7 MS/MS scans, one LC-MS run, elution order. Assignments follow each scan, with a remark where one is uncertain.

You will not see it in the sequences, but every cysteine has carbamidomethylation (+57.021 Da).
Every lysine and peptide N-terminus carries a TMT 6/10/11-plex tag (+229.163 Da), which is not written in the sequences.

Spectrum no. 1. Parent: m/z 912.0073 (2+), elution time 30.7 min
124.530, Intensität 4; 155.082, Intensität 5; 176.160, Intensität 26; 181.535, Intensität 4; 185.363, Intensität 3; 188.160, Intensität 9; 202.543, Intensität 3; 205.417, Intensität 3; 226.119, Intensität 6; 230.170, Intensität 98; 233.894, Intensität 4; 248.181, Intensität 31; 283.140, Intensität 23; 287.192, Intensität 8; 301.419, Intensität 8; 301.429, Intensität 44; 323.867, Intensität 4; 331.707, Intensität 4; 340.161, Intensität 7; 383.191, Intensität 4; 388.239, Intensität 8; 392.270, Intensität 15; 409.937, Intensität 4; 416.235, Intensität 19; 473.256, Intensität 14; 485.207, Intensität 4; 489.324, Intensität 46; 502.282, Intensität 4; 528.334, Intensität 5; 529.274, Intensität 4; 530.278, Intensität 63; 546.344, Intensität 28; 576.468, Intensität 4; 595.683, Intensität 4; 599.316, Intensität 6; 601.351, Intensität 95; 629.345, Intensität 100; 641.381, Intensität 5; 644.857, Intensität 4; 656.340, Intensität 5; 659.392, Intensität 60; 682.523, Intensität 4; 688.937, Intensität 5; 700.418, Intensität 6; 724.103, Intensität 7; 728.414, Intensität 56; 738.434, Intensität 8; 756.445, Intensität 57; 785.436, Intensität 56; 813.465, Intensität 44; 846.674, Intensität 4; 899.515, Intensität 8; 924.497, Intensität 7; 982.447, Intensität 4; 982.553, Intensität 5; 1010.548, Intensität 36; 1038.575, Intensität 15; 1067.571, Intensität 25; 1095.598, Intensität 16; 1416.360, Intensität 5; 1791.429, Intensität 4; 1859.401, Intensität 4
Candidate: GEGGVVGPQGPP(ox)GP(ox)K
Confidence in the match: 75%
Could also be: none close
Measured neutral mass: 1822.000 Da
Fragment assignments: 155.082 is internal GP, 226.119 is internal PQ, 230.170 is tag ion, 283.140 is internal GPQ, 287.192 is b1+, 340.161 is internal GPQG, 388.239 is a2+, 416.235 is b2+, 473.256 is b3+, 489.324 is y2+, 502.282 is a4+, 528.334 is y3-H2O+, 530.278 is b4+, 546.344 is y3+, 601.351 is a5+, 629.345 is b5+, 641.381 is y4-H2O+, 659.392 is y4+, 700.418 is a6+, 728.414 is b6+, 756.445 is y5+, 785.436 is b7+, 813.465 is y6+, 924.497 is y7-NH3+, 982.553 is a9+, 1010.548 is b9+, 1038.575 is y8+, 1067.571 is b10+, 1095.598 is y9+

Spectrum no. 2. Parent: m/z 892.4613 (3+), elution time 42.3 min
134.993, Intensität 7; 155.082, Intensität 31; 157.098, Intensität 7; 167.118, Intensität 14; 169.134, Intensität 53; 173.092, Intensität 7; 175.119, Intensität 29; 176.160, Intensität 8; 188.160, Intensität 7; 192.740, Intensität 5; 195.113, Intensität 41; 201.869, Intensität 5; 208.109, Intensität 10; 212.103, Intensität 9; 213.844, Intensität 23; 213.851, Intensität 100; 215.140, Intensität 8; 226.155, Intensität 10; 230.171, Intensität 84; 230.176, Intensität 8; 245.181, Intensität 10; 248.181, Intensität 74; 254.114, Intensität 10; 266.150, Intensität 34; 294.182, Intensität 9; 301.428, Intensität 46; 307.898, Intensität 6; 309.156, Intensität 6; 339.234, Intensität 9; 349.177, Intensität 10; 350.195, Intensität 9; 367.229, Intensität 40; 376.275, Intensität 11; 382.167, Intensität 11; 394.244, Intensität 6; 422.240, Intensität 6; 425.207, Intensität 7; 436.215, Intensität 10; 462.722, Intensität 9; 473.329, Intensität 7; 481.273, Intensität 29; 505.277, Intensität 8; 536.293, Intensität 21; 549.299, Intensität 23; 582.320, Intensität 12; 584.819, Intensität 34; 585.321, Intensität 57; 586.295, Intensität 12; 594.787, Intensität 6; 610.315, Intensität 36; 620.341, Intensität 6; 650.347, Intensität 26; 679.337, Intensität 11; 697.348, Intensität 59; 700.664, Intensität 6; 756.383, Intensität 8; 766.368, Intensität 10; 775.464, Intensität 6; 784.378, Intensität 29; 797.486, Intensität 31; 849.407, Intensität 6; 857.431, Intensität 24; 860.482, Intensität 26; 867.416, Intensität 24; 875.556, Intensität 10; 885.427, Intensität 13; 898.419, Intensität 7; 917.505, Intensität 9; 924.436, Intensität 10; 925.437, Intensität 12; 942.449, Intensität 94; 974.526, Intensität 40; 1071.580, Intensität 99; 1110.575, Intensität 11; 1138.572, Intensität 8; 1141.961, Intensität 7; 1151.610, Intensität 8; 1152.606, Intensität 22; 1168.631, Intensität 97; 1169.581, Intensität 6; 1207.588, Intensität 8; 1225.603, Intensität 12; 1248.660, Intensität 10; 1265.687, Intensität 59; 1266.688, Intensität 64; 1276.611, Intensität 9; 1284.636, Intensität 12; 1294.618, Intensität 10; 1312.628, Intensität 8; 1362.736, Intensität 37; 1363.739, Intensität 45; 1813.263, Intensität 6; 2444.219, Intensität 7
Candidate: HNESSTGPVSSPPPPGGPLTLSSSR picked at isotope +1
Confidence in the match: 99%
Could also be: none close
Chemical formula: C111[13C]4H185N32[15N]O40; Theoretical neutral mass: 2673.3561 Da; From protein: Disheveled-associated activator of morphogenesis 2 (Daam2, Q80U19); Protein positions: 511-535; Measured neutral mass: 2674.362 Da (M+1 peak)
Fragment assignments: 155.082 is internal GP, 167.118 is internal PP-CO, 175.119 is y1+, 195.113 is internal PP, 212.103 is internal PGG, 215.140 is internal LT, 230.171 is tag ion, 266.150 is y5-H2O++, 309.156 is internal PPGG, 339.234 is a1+, 367.229 is b1+, 422.240 is internal PGGPL, 436.215 is y4+, 462.722 is b7-H2O++, 481.273 is b2+, 536.293 is y11++, 549.299 is y5+, 582.320 is a3+, 584.819 is y12++, 585.321 is y12++ isotope, 610.315 is b3+, 650.347 is y6+, 679.337 is b4-H2O+, 697.348 is b4+, 756.383 is a5+, 766.368 is b5-H2O+, 784.378 is b5+, 857.431 is a6+, 860.482 is y8+, 867.416 is b6-H2O+, 885.427 is b6+, 917.505 is y9+, 924.436 is b7-H2O+, 925.437 is b7-H2O+ isotope, 942.449 is b7+, 974.526 is y10+, 1071.580 is y11+, 1110.575 is a9+, 1138.572 is b9+, 1151.610 is y12-NH3+, 1152.606 is y12-NH3+ isotope, 1168.631 is y12+, 1207.588 is b10-H2O+, 1225.603 is b10+, 1248.660 is y13-NH3+, 1265.687 is y13+, 1266.688 is y13+ isotope, 1284.636 is a11+, 1294.618 is b11-H2O+, 1312.628 is b11+, 1362.736 is y14+, 1363.739 is y14+ isotope

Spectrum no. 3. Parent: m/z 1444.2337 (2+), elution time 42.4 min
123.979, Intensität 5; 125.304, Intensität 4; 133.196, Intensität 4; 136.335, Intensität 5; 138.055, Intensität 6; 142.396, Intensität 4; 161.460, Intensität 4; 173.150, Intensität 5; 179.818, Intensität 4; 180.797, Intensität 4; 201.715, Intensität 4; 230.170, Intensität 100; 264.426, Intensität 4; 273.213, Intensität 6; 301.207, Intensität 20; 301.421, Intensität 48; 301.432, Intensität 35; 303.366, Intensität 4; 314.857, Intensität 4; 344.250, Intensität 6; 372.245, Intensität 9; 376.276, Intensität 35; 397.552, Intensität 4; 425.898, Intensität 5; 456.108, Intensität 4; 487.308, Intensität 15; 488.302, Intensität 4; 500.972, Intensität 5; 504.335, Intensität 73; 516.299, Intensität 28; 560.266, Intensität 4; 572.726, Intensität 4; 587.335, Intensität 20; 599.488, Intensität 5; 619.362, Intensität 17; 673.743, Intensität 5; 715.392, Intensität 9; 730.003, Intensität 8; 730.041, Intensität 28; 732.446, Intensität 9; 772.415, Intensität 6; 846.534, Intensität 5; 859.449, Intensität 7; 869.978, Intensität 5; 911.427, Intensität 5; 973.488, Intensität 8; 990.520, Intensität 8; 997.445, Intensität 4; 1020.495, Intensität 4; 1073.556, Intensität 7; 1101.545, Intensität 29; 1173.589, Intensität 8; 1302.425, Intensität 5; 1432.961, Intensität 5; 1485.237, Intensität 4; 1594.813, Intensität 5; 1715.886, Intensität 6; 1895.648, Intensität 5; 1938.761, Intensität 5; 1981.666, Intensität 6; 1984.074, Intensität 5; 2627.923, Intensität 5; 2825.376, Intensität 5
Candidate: AAGSAQGSNQAPN(deam)SPSEGNSLLDQK
Confidence in the match: 40%
Could also be: AAGSAQGSNQAPNSPSEGNSLLDQK picked at isotope +1 [25%]; AAGSAQGSNQAPNSPSEGN(deam)SLLDQK [20%]
The extra dalton could be deamidation or an isotope peak.
From protein: Cingulin-like protein 1 (Cgnl1, Q6AW69); Protein positions: 588-612; Measured neutral mass: 2886.453 Da
Fragment assignments (first sequence): 230.170 is tag ion, 273.213 is a1+, 301.207 is b1+, 344.250 is a2+, 372.245 is b2+, 376.276 is y1+, 487.308 is y2-NH3+, 488.302 is a4+, 504.335 is y2+, 516.299 is b4+, 587.335 is b5+, 619.362 is y3+, 715.392 is b6+, 732.446 is y4+, 772.415 is b7+, 859.449 is b8+, 973.488 is b9+, 1073.556 is a10+, 1101.545 is b10+

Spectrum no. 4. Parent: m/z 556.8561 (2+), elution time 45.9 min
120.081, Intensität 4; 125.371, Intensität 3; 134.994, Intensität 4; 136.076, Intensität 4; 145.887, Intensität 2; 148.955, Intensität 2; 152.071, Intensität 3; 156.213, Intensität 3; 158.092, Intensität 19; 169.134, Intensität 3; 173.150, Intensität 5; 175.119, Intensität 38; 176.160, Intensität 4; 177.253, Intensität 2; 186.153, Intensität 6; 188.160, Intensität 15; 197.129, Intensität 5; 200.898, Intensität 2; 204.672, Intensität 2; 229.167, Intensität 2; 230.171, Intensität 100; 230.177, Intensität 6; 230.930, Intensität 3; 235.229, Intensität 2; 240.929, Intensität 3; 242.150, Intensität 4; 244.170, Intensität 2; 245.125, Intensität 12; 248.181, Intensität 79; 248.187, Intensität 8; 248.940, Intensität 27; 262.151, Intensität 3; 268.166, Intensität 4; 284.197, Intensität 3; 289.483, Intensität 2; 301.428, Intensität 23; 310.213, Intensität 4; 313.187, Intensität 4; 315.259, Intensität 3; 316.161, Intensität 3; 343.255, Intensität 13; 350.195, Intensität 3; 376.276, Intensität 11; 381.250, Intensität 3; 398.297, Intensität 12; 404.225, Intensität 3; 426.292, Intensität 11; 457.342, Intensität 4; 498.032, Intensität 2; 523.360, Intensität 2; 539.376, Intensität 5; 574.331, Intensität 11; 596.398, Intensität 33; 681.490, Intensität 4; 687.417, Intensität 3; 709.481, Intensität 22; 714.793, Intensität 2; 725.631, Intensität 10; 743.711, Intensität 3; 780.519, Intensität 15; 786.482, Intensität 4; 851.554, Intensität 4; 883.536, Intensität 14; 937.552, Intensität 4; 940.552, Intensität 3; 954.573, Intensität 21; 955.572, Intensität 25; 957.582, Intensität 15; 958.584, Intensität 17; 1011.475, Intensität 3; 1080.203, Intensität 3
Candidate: PVLGLAASR
Confidence in the match: 99%
Could also be: none close
Chemical formula: C47[13C]4H90N13[15N]O13; Theoretical neutral mass: 1111.6916 Da; From protein: Telomerase protein component 1 (Tep1, P97499); Protein positions: 2021-2029; Measured neutral mass: 1111.698 Da
Fragment assignments: 158.092 is y1-NH3+, 175.119 is y1+, 230.171 is tag ion, 242.150 is internal GLA, 245.125 is y2-NH3+, 262.151 is y2+, 284.197 is internal LGL, 313.187 is internal GLAA, 316.161 is y3-NH3+, 398.297 is a2+, 404.225 is y4+, 426.292 is b2+, 539.376 is b3+, 574.331 is y6+, 596.398 is b4+, 681.490 is a5+, 687.417 is y7+, 709.481 is b5+, 780.519 is b6+, 786.482 is y8+, 851.554 is b7+

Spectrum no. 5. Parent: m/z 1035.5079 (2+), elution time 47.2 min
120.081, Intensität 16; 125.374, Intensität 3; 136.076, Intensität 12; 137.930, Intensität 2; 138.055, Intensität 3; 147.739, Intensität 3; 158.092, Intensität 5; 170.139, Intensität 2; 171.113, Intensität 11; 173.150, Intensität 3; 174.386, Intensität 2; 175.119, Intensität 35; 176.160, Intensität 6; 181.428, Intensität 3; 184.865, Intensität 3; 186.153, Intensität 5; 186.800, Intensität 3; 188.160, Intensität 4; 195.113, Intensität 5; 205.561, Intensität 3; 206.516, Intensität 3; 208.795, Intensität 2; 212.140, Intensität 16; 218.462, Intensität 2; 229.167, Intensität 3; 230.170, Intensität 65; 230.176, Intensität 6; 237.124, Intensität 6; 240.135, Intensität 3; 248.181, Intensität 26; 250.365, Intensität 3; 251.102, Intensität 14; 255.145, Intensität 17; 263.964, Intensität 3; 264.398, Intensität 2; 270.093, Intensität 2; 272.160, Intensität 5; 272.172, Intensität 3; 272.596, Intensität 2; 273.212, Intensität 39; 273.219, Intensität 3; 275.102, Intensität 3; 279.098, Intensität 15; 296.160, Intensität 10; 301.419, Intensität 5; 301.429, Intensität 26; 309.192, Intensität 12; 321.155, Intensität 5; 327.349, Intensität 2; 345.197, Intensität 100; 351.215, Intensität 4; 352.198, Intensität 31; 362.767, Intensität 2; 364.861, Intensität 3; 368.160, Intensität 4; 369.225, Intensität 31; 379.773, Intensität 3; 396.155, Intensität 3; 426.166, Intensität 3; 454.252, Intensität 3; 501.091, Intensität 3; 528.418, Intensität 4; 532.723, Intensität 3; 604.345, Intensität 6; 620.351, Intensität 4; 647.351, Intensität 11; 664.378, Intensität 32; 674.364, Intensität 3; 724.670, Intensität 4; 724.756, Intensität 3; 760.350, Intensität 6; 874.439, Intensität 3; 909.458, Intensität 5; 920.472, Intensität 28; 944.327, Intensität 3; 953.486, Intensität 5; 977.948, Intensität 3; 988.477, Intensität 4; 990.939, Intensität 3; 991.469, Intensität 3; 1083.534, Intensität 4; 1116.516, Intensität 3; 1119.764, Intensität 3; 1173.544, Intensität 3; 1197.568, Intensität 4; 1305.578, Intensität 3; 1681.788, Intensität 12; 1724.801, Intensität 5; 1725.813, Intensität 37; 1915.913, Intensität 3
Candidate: DPTGCLNEGMTPPTPPR picked at isotope +1
Confidence in the match: 98%
Could also be: none close
Chemical formula: C84[13C]4H142N23[15N]O29S2; Theoretical neutral mass: 2067.9921 Da; From protein: Kalirin (Kalrn, A2CG49); Protein positions: 1871-1887; Measured neutral mass: 2069.001 Da (M+1 peak)
Fragment assignments: 158.092 is y1-NH3+, 175.119 is y1+, 230.170 is tag ion, 255.145 is y2-NH3+, 272.172 is y2+, 296.160 is internal TPP, 345.197 is b1+, 351.215 is y3-H2O+, 352.198 is y3-NH3+, 369.225 is y3+, 647.351 is y6-NH3+, 664.378 is y6+, 760.350 is b5+, 953.486 is y9+, 1116.516 is b8+, 1173.544 is b9+, 1724.801 is y16+, 1725.813 is y16+ isotope

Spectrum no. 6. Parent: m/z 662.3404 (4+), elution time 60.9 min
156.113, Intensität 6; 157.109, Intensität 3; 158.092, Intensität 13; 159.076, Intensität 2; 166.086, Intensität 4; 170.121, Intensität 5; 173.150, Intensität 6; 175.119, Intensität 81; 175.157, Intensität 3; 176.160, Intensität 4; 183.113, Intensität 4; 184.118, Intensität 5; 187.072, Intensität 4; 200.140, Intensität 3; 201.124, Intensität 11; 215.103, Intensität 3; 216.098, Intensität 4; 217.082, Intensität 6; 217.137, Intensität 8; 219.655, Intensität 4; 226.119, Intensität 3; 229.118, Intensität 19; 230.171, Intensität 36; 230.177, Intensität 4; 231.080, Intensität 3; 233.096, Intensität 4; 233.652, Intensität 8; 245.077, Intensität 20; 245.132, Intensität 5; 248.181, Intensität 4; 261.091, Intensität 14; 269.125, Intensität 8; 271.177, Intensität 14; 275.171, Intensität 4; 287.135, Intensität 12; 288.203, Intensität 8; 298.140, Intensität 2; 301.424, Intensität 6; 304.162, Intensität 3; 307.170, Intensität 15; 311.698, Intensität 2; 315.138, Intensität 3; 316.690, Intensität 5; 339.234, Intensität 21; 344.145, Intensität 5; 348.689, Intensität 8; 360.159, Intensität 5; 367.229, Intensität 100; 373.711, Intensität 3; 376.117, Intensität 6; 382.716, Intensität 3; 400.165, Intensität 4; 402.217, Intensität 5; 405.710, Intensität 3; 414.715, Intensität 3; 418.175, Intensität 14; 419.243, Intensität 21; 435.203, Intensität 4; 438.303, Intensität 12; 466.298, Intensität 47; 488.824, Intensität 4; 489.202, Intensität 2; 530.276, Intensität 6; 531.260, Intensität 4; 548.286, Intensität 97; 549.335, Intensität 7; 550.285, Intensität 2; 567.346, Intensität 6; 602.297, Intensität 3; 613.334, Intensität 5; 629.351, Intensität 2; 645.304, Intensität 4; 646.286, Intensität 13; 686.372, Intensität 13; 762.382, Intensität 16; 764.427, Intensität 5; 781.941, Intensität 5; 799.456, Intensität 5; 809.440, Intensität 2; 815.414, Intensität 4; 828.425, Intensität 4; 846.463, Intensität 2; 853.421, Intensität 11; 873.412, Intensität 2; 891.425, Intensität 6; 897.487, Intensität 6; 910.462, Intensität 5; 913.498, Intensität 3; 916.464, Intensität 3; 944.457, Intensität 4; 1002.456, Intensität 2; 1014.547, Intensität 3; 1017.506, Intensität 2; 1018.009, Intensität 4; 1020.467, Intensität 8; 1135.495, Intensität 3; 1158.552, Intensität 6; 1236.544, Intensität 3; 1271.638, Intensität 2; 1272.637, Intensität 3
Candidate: no confident match
Measured neutral mass: 2645.332 Da

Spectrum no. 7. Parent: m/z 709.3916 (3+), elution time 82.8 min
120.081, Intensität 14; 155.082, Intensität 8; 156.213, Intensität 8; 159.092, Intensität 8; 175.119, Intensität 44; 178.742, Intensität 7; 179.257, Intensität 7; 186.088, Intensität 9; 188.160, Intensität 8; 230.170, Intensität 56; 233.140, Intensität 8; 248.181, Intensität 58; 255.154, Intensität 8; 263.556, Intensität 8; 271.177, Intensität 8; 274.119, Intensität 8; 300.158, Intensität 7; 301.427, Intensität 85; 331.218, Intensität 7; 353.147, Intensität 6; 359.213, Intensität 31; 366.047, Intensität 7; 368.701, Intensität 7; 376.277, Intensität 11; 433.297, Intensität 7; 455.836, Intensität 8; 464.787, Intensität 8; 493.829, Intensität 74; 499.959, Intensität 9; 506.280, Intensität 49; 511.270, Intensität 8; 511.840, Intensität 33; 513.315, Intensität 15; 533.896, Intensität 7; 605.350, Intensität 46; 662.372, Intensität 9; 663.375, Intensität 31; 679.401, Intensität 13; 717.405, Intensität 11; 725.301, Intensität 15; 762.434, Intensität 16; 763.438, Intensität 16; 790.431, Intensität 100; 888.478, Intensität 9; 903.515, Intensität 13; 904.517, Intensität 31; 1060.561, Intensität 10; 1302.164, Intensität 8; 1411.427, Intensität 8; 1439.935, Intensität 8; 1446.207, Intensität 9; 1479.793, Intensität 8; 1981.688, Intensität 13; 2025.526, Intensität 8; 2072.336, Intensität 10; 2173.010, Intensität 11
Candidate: EFVGQLVATM(ox)SFGPGALR picked at isotope +1
Confidence in the match: 90%
Could also be: none close
Chemical formula: C93[13C]4H154N23[15N]O27S; Theoretical neutral mass: 2124.1241 Da; From protein: von Willebrand factor A domain-containing protein 1 (Vwa1, Q8R2Z5); Protein positions: 55-72; Measured neutral mass: 2125.153 Da (M+1 peak)
Fragment assignments: 120.081 is imm F, 175.119 is y1+, 230.170 is tag ion, 271.177 is y2-NH3+, 331.218 is a1+, 359.213 is b1+, 506.280 is b2+, 513.315 is y5+, 605.350 is b3+, 662.372 is b4+, 663.375 is b4+ isotope, 717.405 is y7+, 762.434 is a5+, 763.438 is a5+ isotope, 790.431 is b5+, 903.515 is b6+, 904.517 is b6+ isotope

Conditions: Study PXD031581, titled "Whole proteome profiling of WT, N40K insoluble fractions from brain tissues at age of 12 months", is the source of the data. The sample is from Mus musculus. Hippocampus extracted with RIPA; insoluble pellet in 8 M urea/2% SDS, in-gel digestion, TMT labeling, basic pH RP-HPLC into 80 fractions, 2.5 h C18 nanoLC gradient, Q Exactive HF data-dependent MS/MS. Recorded for this sample: run type: fraction series; material: hippocampus; time: 12 months of age; extract: RIPA-insoluble fraction (8 M urea, 2% SDS); tmt mix: wild type and N40K transgenic; fraction: 34. The digestion used trypsin. Fragmentation: HCD; instrument: Q Exactive HF.